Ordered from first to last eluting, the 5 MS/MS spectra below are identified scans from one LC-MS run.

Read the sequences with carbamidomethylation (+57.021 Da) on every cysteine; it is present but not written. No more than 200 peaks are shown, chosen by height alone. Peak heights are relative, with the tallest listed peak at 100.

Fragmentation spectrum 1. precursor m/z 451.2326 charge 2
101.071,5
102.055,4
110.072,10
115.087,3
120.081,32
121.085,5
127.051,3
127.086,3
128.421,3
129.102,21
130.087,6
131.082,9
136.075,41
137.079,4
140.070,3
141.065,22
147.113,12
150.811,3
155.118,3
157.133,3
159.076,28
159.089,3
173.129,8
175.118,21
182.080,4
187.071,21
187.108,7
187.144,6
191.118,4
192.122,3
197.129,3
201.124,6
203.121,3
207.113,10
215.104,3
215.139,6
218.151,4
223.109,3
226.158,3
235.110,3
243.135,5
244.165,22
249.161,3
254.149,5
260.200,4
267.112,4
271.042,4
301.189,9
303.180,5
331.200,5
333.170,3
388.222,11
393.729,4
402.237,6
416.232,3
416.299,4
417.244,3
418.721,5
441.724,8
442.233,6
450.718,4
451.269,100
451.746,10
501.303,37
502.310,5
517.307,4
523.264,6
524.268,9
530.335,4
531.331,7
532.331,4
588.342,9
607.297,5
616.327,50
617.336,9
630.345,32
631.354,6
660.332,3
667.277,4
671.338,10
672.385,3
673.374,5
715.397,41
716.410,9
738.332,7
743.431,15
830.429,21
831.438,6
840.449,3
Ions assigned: 147.113 = y1 +K | 244.165 = y2 +P | 301.189 = y3 +G | 388.222 = y4 +S | 501.303 = y5 +I | 616.327 = y6 +D | 715.397 = y7 +V | 830.429 = y8 +D | 187.071 = b2 +AD | 129.102 = y1-H2O | 130.087 = y1-NH3 | 159.076 = a2 | 442.233 = parent-H2O²⁺ | 502.310 = y5 isotope | 617.336 = y6 isotope | 831.438 = y8 isotope
Interpretation: ADVDISGPK
Conf.: confident
Next best: none close
Mass error: -5.1 ppm
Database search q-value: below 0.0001
Residues whose order the peaks leave open: none

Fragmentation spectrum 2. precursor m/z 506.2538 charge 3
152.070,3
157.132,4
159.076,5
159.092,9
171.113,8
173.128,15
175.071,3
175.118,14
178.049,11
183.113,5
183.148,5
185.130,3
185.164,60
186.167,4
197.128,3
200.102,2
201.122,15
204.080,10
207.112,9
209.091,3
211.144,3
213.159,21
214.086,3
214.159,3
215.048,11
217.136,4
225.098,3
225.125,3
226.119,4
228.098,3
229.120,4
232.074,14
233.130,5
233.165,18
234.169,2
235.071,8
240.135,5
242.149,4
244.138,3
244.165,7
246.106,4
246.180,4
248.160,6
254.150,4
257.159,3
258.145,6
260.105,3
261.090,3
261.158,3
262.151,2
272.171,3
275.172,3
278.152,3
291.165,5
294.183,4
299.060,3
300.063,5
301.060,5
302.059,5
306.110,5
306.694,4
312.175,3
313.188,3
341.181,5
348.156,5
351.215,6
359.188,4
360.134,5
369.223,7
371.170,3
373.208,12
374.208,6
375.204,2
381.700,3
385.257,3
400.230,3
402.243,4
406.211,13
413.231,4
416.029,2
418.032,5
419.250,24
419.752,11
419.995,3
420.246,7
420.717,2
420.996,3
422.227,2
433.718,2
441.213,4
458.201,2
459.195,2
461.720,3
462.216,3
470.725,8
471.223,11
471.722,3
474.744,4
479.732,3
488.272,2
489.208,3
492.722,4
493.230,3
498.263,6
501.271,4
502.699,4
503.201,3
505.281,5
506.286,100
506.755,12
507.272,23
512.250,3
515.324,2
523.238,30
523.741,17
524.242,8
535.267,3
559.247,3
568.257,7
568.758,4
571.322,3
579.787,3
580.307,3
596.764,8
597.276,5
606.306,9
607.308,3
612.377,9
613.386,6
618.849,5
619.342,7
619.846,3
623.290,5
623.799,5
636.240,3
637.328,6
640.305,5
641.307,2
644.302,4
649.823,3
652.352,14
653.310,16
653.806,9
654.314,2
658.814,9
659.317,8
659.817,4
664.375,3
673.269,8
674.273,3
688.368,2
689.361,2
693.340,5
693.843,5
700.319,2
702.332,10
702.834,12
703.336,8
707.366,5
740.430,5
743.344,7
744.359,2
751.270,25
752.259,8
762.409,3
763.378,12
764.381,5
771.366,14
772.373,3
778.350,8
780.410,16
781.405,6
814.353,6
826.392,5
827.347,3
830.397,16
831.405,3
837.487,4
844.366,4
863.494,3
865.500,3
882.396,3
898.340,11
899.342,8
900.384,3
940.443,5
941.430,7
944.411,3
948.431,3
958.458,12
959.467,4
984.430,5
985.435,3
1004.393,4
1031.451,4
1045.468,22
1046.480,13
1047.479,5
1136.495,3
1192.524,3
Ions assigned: 373.208 = y3 +PEK | 948.431 = y8 | 1045.468 = y9 +P | 523.238 = y9²⁺ | 579.787 = y10²⁺ +L | 623.290 = y11²⁺ +S | 658.814 = y12²⁺ +A | 702.332 = y13²⁺ +S | 201.122 = b2 +LS | 359.188 = b4 +AS | 258.145 = y2-H2O | 183.113 = b2-H2O | 254.150 = b3-H2O | 341.181 = b4-H2O | 173.128 = a2 | 244.165 = a3 | 374.208 = y3 isotope | 523.741 = y9²⁺ isotope | 524.242 = y9²⁺ 2nd isotope | 659.317 = y12²⁺ isotope | 659.817 = y12²⁺ 2nd isotope | 702.834 = y13²⁺ isotope | 703.336 = y13²⁺ 2nd isotope | 1046.480 = y9 isotope | 1047.479 = y9 2nd isotope
Interpretation: LSASLPGSCRDPEK
Conf.: probable
Next best: none close
Mass error: +2.9 ppm
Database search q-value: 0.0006
Organism: Cricetulus griseus
Residues whose order the peaks leave open: G7-D11, P12-K14
Likely co-fragmented peptide: RKDPEGTPYINHPIGVAR [z=4] - 175.118 = y1 | 400.230 = b3 | 402.243 = y4 | 515.324 = y5 | 612.377 = y6

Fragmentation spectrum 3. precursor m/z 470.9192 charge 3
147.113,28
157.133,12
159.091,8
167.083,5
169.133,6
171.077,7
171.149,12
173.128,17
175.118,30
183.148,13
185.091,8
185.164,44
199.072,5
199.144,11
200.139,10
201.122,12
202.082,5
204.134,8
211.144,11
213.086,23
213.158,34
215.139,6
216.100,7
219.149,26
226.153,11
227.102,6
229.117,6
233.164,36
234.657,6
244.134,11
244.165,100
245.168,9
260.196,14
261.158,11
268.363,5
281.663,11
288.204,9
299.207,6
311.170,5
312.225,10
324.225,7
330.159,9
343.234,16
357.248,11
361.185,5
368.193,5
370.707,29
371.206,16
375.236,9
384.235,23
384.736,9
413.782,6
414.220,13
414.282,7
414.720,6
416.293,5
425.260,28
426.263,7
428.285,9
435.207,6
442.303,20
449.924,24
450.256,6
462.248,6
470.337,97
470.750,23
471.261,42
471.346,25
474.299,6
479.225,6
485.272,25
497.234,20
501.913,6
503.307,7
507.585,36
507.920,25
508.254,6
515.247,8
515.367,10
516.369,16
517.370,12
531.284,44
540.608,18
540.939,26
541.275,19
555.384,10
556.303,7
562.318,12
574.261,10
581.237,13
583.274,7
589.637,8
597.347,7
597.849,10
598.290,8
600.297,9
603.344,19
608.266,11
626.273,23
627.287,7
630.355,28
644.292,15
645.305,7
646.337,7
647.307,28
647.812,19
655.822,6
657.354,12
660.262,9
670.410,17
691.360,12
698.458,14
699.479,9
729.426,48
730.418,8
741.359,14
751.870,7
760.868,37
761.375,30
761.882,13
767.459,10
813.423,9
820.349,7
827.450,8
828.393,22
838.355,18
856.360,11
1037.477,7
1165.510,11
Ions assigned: 147.113 = y1 +K | 244.165 = y2 +P | 343.234 = y3 +V | 442.303 = y4 +V | 555.384 = y5 +I | 670.410 = y6 +D | 767.459 = y7 +P | 384.235 = y7²⁺ | 515.247 = b5 | 644.292 = b6 +E | 856.360 = b8 +PD | 226.153 = y2-H2O | 375.236 = y7-H2O²⁺ | 311.170 = b3-H2O | 368.193 = b4-H2O | 185.091 = b4-NH3²⁺ | 497.234 = b5-H2O | 626.273 = b6-H2O | 838.355 = b8-H2O | 312.225 = IVV internal | 245.168 = y2 isotope | 384.736 = y7²⁺ isotope
Interpretation: EAKGEEPDIVVPK
Conf.: confident
Next best: none close
Mass error: -3.1 ppm
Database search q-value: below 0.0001
Residues whose order the peaks leave open: E1-E5

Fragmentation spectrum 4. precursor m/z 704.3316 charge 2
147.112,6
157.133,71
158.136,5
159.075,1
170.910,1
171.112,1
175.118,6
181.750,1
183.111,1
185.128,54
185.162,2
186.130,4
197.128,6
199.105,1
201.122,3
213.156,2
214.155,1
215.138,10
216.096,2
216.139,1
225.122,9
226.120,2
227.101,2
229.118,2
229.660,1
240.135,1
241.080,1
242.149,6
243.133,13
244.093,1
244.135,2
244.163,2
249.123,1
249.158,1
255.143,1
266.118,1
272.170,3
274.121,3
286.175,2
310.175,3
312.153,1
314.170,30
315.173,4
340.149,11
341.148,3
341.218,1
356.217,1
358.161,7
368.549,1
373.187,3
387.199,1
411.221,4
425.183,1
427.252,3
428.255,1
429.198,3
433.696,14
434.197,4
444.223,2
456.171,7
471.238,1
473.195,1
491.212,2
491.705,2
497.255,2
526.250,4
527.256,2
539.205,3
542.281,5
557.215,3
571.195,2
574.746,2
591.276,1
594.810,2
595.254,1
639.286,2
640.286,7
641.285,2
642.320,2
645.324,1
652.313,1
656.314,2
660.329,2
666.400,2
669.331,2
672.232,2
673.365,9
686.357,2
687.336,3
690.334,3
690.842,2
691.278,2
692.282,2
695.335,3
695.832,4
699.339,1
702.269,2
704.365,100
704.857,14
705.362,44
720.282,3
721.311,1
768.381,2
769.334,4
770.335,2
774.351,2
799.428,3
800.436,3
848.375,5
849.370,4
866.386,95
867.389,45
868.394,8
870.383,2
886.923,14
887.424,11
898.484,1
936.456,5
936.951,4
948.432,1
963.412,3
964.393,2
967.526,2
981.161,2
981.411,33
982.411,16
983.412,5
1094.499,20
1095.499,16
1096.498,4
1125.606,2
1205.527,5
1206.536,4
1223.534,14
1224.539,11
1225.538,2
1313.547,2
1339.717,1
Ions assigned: 147.112 = y1 +K | 310.175 = y2 +Y | 411.221 = y3 +T | 526.250 = y4 +D | 640.286 = y5 +N | 769.334 = y6 +E | 866.386 = y7 +P | 433.696 = y7²⁺ | 981.411 = y8 +D | 491.212 = y8²⁺ | 1094.499 = y9 +L | 1223.534 = y10 +E | 185.128 = b2 +AL | 314.170 = b3 +E | 427.252 = b4 +L | 542.281 = b5 +D | 768.381 = b7 +PE | 848.375 = y7-H2O | 425.183 = y7-NH3²⁺ | 963.412 = y8-H2O | 964.393 = y8-NH3 | 1205.527 = y10-H2O | 157.133 = a2 | 286.175 = a3 | 695.335 = parent-H2O²⁺ | 201.122 = LD-CO internal | 215.138 = LE-CO internal | 216.096 = EN-CO internal | 225.122 = LE-H2O internal | 227.101 = PE internal | 229.118 = LD internal | 243.133 = LE internal | 244.093 = EN internal | 340.149 = ELD-H2O internal | 356.217 = LEL internal | 358.161 = ELD internal | 456.171 = DPEN internal | 557.215 = PENDT internal | 720.282 = PENDTY internal | 158.136 = a2 isotope | 186.130 = b2 isotope | 216.139 = LE-CO internal isotope | 244.135 = LE internal isotope | 315.173 = b3 isotope | 428.255 = b4 isotope | 434.197 = y7²⁺ isotope | 527.256 = y4 isotope | 641.285 = y5 isotope | 695.832 = parent-H2O²⁺ isotope | 770.335 = y6 isotope | 867.389 = y7 isotope | 868.394 = y7 2nd isotope | 982.411 = y8 isotope | 983.412 = y8 2nd isotope | 1095.499 = y9 isotope | 1096.498 = y9 2nd isotope | 1206.536 = y10-H2O isotope | 1224.539 = y10 isotope | 1225.538 = y10 2nd isotope
Interpretation: ALELDPENDTYK
Conf.: confident
Next best: none close
Mass error: -5.6 ppm
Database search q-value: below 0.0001
Organism: Cricetulus griseus
Residues whose order the peaks leave open: A1-L2

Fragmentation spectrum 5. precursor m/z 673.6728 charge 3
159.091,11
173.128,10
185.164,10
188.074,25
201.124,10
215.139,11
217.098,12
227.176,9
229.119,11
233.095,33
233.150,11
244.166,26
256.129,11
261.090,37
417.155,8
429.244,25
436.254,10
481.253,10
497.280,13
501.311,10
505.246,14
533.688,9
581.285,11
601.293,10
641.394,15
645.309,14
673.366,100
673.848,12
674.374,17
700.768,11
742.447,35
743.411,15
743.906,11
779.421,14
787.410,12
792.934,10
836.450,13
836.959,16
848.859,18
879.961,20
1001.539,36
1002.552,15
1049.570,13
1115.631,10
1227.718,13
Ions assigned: 436.254 = y4 | 1001.539 = y9 | 1227.718 = y11 +LI | 792.934 = y14²⁺ +VEE | 836.450 = y15²⁺ +S | 879.961 = y16²⁺ +S | 261.090 = b2 +ME | 233.095 = a2 | 836.959 = y15²⁺ isotope | 1002.552 = y9 isotope
Interpretation: MESSVEELISDHLLAAFK
Conf.: probable
Next best: none close
Mass error: -3.2 ppm
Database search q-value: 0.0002
Residues whose order the peaks leave open: M1-E2, V5-E7, S10-L14, A15-K18

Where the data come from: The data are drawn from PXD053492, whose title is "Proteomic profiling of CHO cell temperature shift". The analysed material came from Cricetulus griseus. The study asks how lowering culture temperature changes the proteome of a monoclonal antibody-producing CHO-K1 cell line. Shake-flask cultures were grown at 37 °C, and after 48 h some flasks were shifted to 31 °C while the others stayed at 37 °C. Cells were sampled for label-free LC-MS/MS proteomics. Conditions of this sample: strain: CHO-K1 (monoclonal antibody producing); material: cells; medium: SFM-II; treatment: temperature shift to 31 °C. enzyme=trypsin. For these measurements the instrument was Orbitrap Eclipse and fragmentation was done by HCD.